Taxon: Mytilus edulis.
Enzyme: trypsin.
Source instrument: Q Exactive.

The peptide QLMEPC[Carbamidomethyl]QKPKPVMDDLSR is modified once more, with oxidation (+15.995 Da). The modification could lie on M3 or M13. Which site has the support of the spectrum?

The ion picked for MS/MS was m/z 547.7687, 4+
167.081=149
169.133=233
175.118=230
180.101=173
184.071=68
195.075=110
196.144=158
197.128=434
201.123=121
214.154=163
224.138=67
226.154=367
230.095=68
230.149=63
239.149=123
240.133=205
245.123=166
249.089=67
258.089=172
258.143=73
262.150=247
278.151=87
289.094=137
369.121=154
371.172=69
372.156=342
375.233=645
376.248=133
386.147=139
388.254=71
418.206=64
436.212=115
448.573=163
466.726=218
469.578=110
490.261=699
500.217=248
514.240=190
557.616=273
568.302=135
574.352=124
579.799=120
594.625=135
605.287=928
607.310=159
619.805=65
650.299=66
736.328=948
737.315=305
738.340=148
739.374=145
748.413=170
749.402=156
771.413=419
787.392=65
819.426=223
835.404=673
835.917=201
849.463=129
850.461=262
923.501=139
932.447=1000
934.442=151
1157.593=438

So it is M3: QLM[Oxidation]EPC[Carbamidomethyl]QKPKPVMDDLSR. The signal assigned to y6 at 736.328, y8 at 932.447 and y10 at 1157.593 is compatible with M3 and not with M13.

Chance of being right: 99%
Assignments:
932.447  y8
736.328  y6
605.287  y5
490.261  y4
375.233  y3
1157.593  y10
197.128  int PV
226.154  int KP
372.156  b3-NH3
557.616  y14^3
500.217  b4-H2O
262.150  y2
169.133  int PV-CO
175.118  y1
466.726  y8^2
835.917  y14^2
514.240  int PC[Carbamidomethyl]QK
258.089  int PC[Carbamidomethyl]
245.123  y2-NH3
214.154  a2
386.147  int PC[Carbamidomethyl]Q
289.094  int C[Carbamidomethyl]Q
201.123  int LS
371.172  b3-H2O
230.095  int PC[Carbamidomethyl]-CO
224.138  b2-H2O
619.805  b10-H2O^2
787.392  y13^2